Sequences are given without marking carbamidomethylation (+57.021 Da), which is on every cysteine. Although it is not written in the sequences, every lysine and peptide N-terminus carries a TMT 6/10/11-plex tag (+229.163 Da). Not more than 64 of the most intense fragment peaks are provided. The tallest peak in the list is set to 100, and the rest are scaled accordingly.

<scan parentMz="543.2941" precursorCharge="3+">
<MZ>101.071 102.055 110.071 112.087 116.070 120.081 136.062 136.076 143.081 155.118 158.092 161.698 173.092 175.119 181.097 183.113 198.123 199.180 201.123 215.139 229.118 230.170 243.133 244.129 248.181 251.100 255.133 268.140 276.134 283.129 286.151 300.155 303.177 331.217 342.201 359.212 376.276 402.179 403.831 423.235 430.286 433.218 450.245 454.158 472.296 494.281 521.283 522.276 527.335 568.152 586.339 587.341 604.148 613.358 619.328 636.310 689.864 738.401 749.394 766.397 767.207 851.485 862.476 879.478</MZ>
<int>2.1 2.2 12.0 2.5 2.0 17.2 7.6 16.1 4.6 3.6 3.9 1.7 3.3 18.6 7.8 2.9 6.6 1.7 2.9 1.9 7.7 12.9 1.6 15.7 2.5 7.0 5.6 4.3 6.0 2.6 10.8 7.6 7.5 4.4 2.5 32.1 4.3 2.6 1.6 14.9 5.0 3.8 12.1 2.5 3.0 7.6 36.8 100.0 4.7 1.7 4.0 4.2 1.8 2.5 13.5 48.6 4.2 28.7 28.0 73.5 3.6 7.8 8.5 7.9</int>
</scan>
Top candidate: EYPFILDAFQR
Match confidence: very strong, 99%
Mods: only the fixed ones
Calculated monoisotopic mass: 1626.8609 Da
Intensity explained: 77%
Cleavages seen: 10 of 10
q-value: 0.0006
Protein: Exosome RNA helicase MTR4 (MTREX, P42285)
Organism: Homo sapiens
Measured neutral mass: 1626.860 Da
Residues whose order the peaks leave open: none
Fragment annotation:
y1 175.119
y2 303.177
y3 450.245
y4 521.283
y5 636.310
y6 749.394
y7 862.476
b1 359.212
b2 522.276
b3 619.328
b4 766.397
b5 879.478
y1-NH3 158.092
y2-NH3 286.151
y3-NH3 433.218
a1 331.217
a2 494.281
a4 738.401
a5 851.485
int LD-CO 201.123
int LD 229.118
int FQ 276.134
int LDA 300.155
int ILD 342.201
Imm-Q 101.071
Imm-E 102.055
Imm-R-NH3 112.087
Imm-F 120.081
Imm-Y 136.076
intact tag 230.170

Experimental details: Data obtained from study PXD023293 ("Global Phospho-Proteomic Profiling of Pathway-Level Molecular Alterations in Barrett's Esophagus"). The sample originates from Homo sapiens. Recorded for this sample: material: esophageal biopsy; multiplexed: Barrett's esophagus, paired adjacent normal and non-Barrett's control biopsies. The peptides result from digestion with trypsin. The mass spectrometer used for acquisition was Q Exactive HF-X. Processing: isotope clusters collapsed and converted to charge 1; other peaks left as measured.